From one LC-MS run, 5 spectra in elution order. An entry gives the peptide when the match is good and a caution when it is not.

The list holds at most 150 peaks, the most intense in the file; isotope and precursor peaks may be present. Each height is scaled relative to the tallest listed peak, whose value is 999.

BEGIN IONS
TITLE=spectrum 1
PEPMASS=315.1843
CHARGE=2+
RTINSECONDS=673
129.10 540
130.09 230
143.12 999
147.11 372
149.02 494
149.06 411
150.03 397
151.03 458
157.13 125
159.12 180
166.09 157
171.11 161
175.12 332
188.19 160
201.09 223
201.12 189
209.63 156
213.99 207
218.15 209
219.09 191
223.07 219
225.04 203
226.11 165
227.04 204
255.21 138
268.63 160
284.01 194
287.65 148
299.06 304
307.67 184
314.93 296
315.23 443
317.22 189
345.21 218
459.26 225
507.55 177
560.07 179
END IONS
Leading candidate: unknown

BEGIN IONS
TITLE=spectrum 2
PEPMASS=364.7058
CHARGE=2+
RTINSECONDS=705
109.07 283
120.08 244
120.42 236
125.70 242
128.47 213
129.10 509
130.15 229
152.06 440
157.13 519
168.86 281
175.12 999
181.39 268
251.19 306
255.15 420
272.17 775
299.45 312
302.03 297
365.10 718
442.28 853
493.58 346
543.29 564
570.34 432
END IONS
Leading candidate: ASQGIPR
Certainty: fairly confident
Modifications: none | Calculated mass: 727.3977 Da | Explained intensity: 37% | Organism: Vibrio cholerae
Matched peaks: 175.12 [y1] | 255.15 [y2-NH3] | 272.17 [y2] | 442.28 [y4] | 570.34 [y5]

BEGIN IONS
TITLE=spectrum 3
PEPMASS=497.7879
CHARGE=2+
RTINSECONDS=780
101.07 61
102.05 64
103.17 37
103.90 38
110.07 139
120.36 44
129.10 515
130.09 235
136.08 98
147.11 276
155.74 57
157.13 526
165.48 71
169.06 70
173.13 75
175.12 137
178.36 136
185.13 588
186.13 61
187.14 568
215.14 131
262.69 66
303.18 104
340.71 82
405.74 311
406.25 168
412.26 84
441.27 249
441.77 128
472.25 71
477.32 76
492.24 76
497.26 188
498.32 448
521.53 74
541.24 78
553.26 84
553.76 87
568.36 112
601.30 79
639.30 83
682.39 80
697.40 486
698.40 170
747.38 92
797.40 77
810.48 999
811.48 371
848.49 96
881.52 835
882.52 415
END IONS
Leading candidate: no reliable match

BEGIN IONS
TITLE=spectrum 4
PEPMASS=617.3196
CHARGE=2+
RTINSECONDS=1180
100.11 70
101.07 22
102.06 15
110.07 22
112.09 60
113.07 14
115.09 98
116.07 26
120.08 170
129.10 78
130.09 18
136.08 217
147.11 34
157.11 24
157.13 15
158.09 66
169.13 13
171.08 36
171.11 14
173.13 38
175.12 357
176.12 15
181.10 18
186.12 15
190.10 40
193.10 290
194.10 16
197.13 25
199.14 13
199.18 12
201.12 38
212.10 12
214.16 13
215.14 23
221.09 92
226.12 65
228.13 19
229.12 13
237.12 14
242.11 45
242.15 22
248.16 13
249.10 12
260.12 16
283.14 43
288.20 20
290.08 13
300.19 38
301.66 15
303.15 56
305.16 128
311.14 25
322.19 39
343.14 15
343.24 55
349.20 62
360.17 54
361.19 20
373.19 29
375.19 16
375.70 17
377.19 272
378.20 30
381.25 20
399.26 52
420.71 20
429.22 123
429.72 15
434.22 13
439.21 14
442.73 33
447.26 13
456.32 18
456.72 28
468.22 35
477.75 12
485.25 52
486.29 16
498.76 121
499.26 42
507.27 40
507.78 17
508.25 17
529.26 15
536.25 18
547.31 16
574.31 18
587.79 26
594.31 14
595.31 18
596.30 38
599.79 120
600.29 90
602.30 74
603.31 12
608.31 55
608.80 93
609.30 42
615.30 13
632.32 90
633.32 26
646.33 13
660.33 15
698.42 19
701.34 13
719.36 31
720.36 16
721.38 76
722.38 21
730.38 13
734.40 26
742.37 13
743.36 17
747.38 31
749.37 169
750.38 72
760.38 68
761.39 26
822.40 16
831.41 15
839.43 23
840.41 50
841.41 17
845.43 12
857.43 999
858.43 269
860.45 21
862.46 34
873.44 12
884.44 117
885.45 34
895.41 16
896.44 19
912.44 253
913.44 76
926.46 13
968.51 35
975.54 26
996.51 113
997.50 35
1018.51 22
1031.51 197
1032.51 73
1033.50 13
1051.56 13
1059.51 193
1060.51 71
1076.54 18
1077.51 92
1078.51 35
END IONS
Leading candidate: no peptide assigned
Seems to contain ions of: GYRPQFYFR (2+), giving 175.12 [y1] | 221.09 [b2] | 322.19 [y2] | 377.19 [b3] | 485.25 [y3] | 602.30 [b5] | 632.32 [y4] | 749.37 [b6] | 760.38 [y5] | 857.43 [y6] | 912.44 [b7] | 1059.51 [b8]

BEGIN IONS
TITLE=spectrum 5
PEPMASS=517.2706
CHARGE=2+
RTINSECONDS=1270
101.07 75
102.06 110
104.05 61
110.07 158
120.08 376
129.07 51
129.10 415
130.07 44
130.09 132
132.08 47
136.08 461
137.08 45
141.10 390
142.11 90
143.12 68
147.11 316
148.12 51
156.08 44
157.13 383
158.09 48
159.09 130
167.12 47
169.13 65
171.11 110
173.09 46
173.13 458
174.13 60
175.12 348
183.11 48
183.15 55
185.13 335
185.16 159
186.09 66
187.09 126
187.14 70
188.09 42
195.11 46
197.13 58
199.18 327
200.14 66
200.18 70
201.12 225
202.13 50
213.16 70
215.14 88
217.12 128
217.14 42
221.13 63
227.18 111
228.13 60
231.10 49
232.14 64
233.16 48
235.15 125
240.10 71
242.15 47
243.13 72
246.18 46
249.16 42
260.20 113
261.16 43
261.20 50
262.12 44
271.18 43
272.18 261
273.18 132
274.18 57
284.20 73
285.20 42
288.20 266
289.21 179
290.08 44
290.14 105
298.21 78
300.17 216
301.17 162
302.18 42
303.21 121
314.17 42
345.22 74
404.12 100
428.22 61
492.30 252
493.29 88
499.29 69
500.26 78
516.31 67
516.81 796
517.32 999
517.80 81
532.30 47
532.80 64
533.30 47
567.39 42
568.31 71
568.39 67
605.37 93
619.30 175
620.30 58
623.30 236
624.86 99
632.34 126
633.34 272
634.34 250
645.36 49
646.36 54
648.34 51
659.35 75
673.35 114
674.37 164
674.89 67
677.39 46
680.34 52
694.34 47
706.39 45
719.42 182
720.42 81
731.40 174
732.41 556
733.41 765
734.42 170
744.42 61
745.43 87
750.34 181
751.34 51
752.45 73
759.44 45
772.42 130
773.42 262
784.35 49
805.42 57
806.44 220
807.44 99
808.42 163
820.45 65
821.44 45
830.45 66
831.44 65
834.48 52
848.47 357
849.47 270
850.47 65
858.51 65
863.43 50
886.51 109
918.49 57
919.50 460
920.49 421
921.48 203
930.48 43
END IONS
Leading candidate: IGLMTLDDR
Certainty: leaning
Matched peaks: 104.05 [imm M] | 143.12 [a2] | 158.09 [y1-NH3] | 171.11 [b2] | 175.12 [y1] | 284.20 [b3] | 290.14 [y2] | 619.30 [y5] | 620.30 [y5 isotope] | 750.34 [y6] | 751.34 [y6 isotope] | 863.43 [y7]

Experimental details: The sample was prepared from Vibrio cholerae O1 biovar El Tor str. N16961. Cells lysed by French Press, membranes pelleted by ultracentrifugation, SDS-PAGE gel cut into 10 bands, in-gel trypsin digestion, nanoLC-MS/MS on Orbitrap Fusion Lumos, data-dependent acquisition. Sample details: strain: N16961; material: membrane fraction; fraction: gel band 10. The enzyme used for digestion was trypsin. These spectra were measured on Orbitrap Fusion Lumos.